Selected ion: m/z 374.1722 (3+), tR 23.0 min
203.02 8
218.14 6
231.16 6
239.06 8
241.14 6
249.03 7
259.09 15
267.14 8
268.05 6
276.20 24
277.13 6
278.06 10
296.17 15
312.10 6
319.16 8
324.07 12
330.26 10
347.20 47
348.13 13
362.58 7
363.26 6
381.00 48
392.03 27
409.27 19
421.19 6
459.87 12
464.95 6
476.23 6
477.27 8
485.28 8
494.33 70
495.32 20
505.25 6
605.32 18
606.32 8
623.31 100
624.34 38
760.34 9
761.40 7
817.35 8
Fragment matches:
276.20 → y2 +TR
347.20 → y3 +A
494.33 → y4 +F
623.31 → y5 +E
312.10 → y5^2+
760.34 → y6 +H
381.00 → y6^2+
817.35 → y7 +G
409.27 → y7^2+
459.87 → y8^2+ +T
203.02 → b2 +DS
259.09 → y2-NH3
476.23 → y4-H2O
477.27 → y4-NH3
605.32 → y5-H2O
495.32 → y4 M+1
606.32 → y5-H2O M+1
624.34 → y5 M+1
Interpretation: DSTGHEFATR
Certainty: confident
Other candidates: nothing close
Chemical formula: C46H69N15O18; Calculated mass: 1119.4945 Da; Error: +0.2 ppm; Share of listed intensity explained: 71%; Stretches of unproven order: D1-S2, T9-R10

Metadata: The sample is from Arabidopsis thaliana. The study asks how light and the E3 ligase COP1 control intron retention and nuclear detainment of intron-retained transcripts through the spliceosome during Arabidopsis seedling photomorphogenesis. For this proteomics part, tagged dominant cop1-6 suppressor proteins (DCS1–DCS6) were immunoprecipitated from overexpression lines, and co-purified proteins were identified to define the DCS interactomes and their links to the spliceosome. Conditions of this sample: genotype: DCS5 overexpression (YFP tag); treatment: immunoprecipitation bait DCS5 (YFP tag). Digestion: trypsin. These are HCD spectra acquired on Orbitrap Fusion. Fragment m/z values are accurate only to about 0.5.